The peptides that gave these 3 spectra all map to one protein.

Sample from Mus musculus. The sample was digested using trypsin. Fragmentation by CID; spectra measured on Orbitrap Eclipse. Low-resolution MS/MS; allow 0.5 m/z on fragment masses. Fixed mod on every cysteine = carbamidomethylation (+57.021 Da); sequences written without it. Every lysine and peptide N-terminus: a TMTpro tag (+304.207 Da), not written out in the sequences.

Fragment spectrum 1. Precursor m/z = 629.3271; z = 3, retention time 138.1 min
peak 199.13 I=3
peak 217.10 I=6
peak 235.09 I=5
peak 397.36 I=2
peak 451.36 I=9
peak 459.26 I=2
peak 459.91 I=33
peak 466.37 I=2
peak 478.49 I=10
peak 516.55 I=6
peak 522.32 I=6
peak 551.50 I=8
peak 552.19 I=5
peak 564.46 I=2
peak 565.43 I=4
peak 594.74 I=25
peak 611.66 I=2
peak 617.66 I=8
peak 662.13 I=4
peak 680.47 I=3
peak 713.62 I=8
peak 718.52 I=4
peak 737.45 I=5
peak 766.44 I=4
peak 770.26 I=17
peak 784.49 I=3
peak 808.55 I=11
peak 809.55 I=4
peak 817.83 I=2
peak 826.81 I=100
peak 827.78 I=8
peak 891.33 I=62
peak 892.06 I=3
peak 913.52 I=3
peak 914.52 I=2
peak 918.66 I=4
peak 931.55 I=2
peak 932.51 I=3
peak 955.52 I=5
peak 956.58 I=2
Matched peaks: 235.09 y2 | 784.49 y7 | 931.55 y8 | 466.37 y8++ | 565.43 b2 | 680.47 b3 | 808.55 b4 | 955.52 b5 | 478.49 b5++ | 713.62 b9++ | 770.26 b10++ | 826.81 b11++ | 891.33 b12++ | 217.10 y2-H2O | 766.44 y7-H2O | 913.52 y8-H2O | 594.74 y10-H2O++ | 809.55 b4 M+1 | 956.58 b5 M+1
Leading candidate: LFDQFFGEHLLES 99%

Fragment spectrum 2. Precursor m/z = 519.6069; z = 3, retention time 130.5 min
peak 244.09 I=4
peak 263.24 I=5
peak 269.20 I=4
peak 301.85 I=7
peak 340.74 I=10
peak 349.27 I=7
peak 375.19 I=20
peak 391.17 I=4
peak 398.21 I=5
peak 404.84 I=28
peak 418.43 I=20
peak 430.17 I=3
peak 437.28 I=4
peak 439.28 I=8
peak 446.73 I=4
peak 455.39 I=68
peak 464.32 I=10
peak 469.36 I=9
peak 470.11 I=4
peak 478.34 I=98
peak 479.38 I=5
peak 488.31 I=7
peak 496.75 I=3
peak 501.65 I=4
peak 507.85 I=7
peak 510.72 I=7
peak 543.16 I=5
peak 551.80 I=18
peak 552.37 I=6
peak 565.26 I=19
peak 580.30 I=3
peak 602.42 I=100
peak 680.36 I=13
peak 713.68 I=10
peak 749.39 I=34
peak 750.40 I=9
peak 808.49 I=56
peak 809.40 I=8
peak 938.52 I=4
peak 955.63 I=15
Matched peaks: 269.20 y2 | 398.21 y3 | 455.39 y4 | 602.42 y5 | 301.85 y5++ | 749.39 y6 | 375.19 y6++ | 439.28 y7++ | 496.75 y8++ | 418.43 b1 | 565.26 b2 | 680.36 b3 | 340.74 b3++ | 808.49 b4 | 404.84 b4++ | 955.63 b5 | 478.34 b5++ | 551.80 b6++ | 580.30 b7++ | 713.68 b9++ | 437.28 y4-H2O | 938.52 b5-NH3 | 469.36 b5-H2O++ | 750.40 y6 M+1 | 809.40 b4 M+1
Leading candidate: LFDQFFGEHL 99%

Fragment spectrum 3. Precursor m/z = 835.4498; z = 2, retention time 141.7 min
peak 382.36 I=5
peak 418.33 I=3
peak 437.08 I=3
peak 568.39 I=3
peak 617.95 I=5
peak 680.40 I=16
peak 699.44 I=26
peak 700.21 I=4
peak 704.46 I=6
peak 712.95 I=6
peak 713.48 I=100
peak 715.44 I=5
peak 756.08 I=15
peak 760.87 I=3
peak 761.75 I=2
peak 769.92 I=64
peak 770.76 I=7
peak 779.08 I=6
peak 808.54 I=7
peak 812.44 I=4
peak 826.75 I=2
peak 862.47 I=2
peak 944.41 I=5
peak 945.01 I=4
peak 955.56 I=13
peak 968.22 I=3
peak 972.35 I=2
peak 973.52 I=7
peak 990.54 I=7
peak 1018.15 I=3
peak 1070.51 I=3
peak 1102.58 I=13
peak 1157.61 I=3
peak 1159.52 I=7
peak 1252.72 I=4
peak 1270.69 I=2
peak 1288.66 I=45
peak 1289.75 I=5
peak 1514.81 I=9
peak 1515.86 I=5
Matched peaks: 382.36 y3 | 568.39 y5 | 715.44 y6 | 862.47 y7 | 990.54 y8 | 1252.72 y10 | 418.33 b1 | 680.40 b3 | 808.54 b4 | 955.56 b5 | 1102.58 b6 | 1159.52 b7 | 1288.66 b8 | 713.48 b9++ | 769.92 b10++ | 973.52 y8-NH3 | 617.95 y10-H2O++ | 1270.69 b8-H2O | 1289.75 b8 M+1
Leading candidate: LFDQFFGEHLL 99%

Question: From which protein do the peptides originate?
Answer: Alpha-crystallin B chain (Cryab, P23927).

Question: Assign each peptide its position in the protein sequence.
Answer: LFDQFFGEHL (23-32), LFDQFFGEHLL (23-33), LFDQFFGEHLLES (23-35).

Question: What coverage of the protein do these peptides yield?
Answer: Out of 175 residues, 13; that is 7%.